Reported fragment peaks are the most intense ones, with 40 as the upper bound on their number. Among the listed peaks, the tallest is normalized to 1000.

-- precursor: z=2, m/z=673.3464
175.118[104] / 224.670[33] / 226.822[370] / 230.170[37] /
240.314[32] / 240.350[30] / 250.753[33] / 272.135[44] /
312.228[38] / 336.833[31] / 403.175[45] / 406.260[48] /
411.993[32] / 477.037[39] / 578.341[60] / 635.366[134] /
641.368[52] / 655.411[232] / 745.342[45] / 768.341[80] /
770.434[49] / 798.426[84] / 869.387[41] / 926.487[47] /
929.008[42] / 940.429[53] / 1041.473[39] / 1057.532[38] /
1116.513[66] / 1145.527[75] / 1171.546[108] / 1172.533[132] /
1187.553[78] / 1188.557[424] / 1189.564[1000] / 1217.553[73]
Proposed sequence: (tmtpro)-TATGYQMNR
Estimated probability: 99%
Mods: a TMTpro tag on the N-terminus
Formula: C50[13C]7H93N15[15N]2O18S
Cleavages seen: 8 of 8
From protein: Uncharacterized protein (Bd0361, Q6MQU6)
Residues: 151-159
Measured neutral mass: 1344.678 Da
Residues the ladder does not order: none
Assigned peaks: 175.118 y1; 768.341 y6; 869.387 y7; 940.429 y8; 406.260 b1; 578.341 b3; 635.366 b4; 798.426 b5; 926.487 b6; 1057.532 b7; 272.135 y2-NH3; 403.175 y3-NH3; 770.434 a5

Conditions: Source species: Bdellovibrio bacteriovorus HD100. Sample conditions: strain: HD100 and K-12 MG1655; material: cell pellet; genotype: wild type; medium: Ca/HEPES buffer. Proteolysis was carried out with trypsin. Instrument = Orbitrap Fusion Lumos.